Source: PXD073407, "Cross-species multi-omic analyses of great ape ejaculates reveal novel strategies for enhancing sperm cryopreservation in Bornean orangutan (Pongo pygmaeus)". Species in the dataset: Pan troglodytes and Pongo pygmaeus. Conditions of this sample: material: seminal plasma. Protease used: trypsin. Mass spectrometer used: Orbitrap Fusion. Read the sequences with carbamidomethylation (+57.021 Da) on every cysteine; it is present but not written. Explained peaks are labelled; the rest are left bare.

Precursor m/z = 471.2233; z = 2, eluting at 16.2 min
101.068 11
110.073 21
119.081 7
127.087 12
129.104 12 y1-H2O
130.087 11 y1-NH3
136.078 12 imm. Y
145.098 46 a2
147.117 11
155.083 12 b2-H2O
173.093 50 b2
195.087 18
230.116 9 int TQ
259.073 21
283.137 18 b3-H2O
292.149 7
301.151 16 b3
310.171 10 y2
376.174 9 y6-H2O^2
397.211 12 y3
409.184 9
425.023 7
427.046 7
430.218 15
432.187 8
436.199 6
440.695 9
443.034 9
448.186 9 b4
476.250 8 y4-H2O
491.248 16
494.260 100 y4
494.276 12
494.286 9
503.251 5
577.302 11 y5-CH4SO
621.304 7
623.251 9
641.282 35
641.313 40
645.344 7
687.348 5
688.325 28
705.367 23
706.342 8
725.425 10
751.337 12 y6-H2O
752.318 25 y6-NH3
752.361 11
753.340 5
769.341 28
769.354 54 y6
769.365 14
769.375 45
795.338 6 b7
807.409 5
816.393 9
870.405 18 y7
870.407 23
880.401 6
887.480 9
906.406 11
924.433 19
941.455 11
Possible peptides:
* ATQM(ox)PSYK - 99%
Elemental formula: C40H64N10O14S | Monoisotopic mass: 940.4324 Da | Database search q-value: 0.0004 | Species: Pongo pygmaeus | Observed mass: 940.432 Da | Order not fixed by the main ion series: none